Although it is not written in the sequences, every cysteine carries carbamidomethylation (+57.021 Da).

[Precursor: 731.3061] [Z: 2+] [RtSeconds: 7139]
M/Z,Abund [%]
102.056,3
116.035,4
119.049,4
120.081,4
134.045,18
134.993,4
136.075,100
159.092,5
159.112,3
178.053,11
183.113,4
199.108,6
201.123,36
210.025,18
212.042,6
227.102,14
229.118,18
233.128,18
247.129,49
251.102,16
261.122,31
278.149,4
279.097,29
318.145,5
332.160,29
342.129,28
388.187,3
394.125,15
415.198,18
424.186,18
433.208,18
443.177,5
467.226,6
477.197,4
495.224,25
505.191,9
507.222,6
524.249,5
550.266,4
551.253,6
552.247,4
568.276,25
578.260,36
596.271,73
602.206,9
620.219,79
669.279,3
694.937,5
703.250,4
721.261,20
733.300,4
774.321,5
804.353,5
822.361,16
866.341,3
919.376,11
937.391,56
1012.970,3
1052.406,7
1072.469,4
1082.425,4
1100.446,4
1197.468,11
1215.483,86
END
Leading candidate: YPYATPEDYDLD
Reliability: 90%
Runners-up: PYYATPEDYDLD (5%)
Modified residues: none
Monoisotopic mass: 1460.5984 Da
Matched intensity: 80%
Protein match: NAD(P)H-quinone oxidoreductase subunit L, chloroplastic (ndhL, Q9CAC5)
Taxon: Arabidopsis thaliana
Interpreted peaks, assuming the first:
| m/z | ion |
|---|---|
| 102.056 | E immonium |
| 116.035 | y1-H2O+ |
| 134.045 | y1+ |
| 136.075 | Y immonium |
| 199.108 | int TP |
| 227.102 | int PE |
| 229.118 | y2-H2O+ |
| 233.128 | a2+ |
| 247.129 | y2+ |
| 251.102 | int DY-CO |
| 261.122 | b2+ |
| 279.097 | int DY |
| 332.160 | int PYA |
| 342.129 | int PED |
| 394.125 | int DYD |
| 424.186 | b3+ |
| 433.208 | int PYAT |
| 443.177 | int TPED |
| 467.226 | a4+ |
| 495.224 | b4+ |
| 505.191 | int PEDY |
| 568.276 | a5+ |
| 578.260 | b5-H2O+ |
| 596.271 | b5+ |
| 620.219 | int PEDYD |
| 733.300 | int PEDYDL |
| 804.353 | b7-H2O+ |
| 822.361 | b7+ |
| 866.341 | y7+ |
| 919.376 | b8-H2O+ |
| 937.391 | b8+ |
| 1100.446 | b9+ |
| 1197.468 | b10-H2O+ |
| 1215.483 | b10+ |

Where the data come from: The material is from Arabidopsis thaliana. Sample details: material: flowers, immunoprecipitated. Proteins were digested with trypsin. The experiment used Q Exactive as its mass spectrometer.